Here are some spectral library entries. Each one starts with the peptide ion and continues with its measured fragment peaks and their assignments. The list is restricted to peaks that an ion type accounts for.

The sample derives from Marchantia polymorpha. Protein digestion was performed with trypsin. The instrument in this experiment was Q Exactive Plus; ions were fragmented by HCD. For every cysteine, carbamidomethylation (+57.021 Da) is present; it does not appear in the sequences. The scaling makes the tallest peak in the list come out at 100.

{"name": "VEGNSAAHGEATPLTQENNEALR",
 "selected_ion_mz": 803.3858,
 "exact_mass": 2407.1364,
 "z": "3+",
 "x": [101.07, 175.12, 183.15, 201.12, 211.14, 229.12, 230.11, 244.09, 294.18, 312.19, 359.24, 488.28, 537.77, 611.27, 633.83, 634.32, 642.83, 716.37, 766.35, 845.41, 952.41, 956.45, 973.47, 1023.44, 1074.51, 1082.02, 1090.52, 1106.48, 1124.50, 1187.60, 1267.63, 1284.65, 1334.62],
 "rel": [14, 48, 41, 56, 31, 53, 18, 15, 22, 24, 22, 12, 12, 17, 25, 34, 70, 61, 13, 90, 15, 19, 70, 27, 100, 12, 31, 56, 63, 19, 11, 46, 18],
 "ann": ["imm(Q)", "y1", "internal-PL-CO", "a2", "internal-PL", "b2", "internal-TQ", "internal-EN", "internal-TPL-H2O", "internal-TPL", "y3", "y4", "y9^2+", "b13^2+", "y11-H2O^2+", "y11-NH3^2+", "y11^2+", "y6", "b8", "y7", "b10", "y8-NH3", "y8", "b11", "y9", "y21-NH3^2+", "y21^2+", "b12-H2O", "b12", "y10", "y11-NH3", "y11", "b14"]}
Confidence: very strong

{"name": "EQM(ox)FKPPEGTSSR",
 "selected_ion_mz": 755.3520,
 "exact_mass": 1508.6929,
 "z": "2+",
 "x": [120.08, 175.12, 240.10, 258.11, 267.11, 276.17, 295.11, 341.15, 387.13, 405.14, 415.70, 423.20, 479.75, 507.25, 534.20, 594.80, 626.80, 681.83, 690.83, 723.35, 733.35, 746.34, 812.39, 813.38, 830.40, 958.50, 1105.56, 1188.60],
 "rel": [2, 6, 6, 8, 3, 6, 5, 3, 29, 11, 5, 6, 2, 5, 2, 2, 8, 2, 3, 37, 8, 26, 3, 4, 100, 9, 6, 2],
 "ann": ["imm(F)", "y1", "b2-H2O", "b2", "internal-M(ox)F-CO", "internal-FK", "internal-M(ox)F", "b3-CH4SO", "b3-H2O", "b3", "y8^2+", "internal-M(ox)FK", "y9^2+", "y5", "b4-H2O", "y11-CH4SO^2+", "y11^2+", "y12-H2O^2+", "y12^2+", "p-CH4SO^2+", "y7", "p-H2O^2+", "y8-H2O", "y8-NH3", "y8", "y9", "y10", "y11-CH4SO"]}
Confidence: very strong